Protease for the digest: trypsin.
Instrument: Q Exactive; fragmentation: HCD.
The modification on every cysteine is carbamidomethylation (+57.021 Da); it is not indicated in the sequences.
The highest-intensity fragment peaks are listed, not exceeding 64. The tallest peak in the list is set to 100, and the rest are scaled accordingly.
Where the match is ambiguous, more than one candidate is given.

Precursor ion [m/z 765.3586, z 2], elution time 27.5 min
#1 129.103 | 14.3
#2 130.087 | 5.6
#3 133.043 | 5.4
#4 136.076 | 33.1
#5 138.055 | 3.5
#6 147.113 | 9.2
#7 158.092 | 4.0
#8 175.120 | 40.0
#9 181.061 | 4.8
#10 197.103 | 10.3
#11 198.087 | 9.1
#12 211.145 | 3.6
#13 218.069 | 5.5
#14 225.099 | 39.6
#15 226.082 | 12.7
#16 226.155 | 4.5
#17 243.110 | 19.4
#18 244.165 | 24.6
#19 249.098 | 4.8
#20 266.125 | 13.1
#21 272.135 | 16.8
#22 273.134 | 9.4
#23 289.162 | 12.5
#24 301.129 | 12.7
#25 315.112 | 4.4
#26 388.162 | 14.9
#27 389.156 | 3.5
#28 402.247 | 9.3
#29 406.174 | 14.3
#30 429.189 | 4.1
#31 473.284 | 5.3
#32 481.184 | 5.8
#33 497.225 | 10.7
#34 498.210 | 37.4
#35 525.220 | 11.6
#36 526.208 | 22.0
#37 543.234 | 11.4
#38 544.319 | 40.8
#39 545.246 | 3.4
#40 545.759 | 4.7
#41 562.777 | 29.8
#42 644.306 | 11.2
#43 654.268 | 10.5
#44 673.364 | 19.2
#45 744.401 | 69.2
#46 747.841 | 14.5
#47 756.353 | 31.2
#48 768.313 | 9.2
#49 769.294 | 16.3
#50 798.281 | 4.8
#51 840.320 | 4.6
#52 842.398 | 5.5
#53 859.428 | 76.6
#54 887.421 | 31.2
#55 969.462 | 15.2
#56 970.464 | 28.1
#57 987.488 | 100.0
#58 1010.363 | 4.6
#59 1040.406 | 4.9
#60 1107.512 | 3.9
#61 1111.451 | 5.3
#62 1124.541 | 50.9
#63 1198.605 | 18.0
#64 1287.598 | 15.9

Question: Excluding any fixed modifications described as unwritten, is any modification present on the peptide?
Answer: No, nothing to report.

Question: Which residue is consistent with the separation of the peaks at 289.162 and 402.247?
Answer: The interval measures 113.085 and matches leucine or isoleucine (L/I), residue mass 113.084.

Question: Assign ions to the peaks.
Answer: y1 +R at 175.120, y2 +N at 289.162, y3 +I at 402.247, y4 +A at 473.284, y5 +A at 544.319, y6 +E at 673.364, y7 +A at 744.401, y8 +D at 859.428, y9 +Q at 987.488, y10 +H at 1124.541, y10(2+) at 562.777, y11(2+) +Y at 644.306, b2 +QN at 243.110, b3 +Y at 406.174, b4 +H at 543.234, y1-NH3 at 158.092, y2-NH3 at 272.135, y8-NH3 at 842.398, y9-NH3 at 970.464, y10-NH3 at 1107.512, b2-H2O at 225.099, b2-NH3 at 226.082, b3-H2O at 388.162, b4-H2O at 525.220, b4-NH3 at 526.208, b5-NH3 at 654.268, b6-H2O at 768.313, b6-NH3 at 769.294, b9-NH3 at 1040.406, b10-NH3 at 1111.451, parent-H2O(2+) at 756.353, HQ internal at 266.125, YH-CO internal at 273.134, YH internal at 301.129, YHQ internal at 429.189, immonium Y at 136.076

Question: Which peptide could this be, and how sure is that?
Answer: QNYHQDAEAAINR, 0.99

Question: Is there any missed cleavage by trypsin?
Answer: Missed cleavages: none.

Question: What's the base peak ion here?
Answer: At m/z 987.488 the ion is y9, which denotes the last 9 residues (QDAEAAINR), charge 1+.